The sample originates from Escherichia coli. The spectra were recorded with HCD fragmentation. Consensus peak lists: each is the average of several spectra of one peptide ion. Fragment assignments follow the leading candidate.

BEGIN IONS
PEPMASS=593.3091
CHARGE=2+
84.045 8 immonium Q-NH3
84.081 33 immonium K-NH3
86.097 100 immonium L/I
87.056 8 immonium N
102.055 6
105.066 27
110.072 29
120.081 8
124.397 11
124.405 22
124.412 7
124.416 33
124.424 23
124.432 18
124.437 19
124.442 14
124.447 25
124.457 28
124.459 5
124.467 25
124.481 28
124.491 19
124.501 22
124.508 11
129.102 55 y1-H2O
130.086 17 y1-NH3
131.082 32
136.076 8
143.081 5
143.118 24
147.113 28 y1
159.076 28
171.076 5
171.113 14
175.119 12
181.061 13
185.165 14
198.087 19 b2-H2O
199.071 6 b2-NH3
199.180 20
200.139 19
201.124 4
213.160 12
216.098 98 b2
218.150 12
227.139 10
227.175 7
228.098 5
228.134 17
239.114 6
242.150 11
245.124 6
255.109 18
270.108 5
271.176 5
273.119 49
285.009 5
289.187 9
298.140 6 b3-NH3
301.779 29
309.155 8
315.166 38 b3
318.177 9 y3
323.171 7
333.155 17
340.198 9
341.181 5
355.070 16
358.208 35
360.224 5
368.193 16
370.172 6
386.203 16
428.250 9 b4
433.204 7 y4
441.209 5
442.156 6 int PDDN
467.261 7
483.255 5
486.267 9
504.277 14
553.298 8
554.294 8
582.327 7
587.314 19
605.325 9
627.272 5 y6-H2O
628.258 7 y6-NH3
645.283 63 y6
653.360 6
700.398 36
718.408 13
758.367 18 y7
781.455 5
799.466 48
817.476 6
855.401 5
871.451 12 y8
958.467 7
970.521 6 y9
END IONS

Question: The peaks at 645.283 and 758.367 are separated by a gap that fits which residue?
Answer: The step is 113.084; leucine or isoleucine (L/I) has residue mass 113.084 and matches it.

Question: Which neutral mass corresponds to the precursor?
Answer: Evaluating 2 × (m/z − 1.00728) gives 1184.604 Da.

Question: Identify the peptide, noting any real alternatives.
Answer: SQVLLPDDNGK (prob. 0.99)

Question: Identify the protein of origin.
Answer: Sensor protein KdpD (kdpD, P21865), residues 547 to 557.

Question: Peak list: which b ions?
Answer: b2, b3 and b4.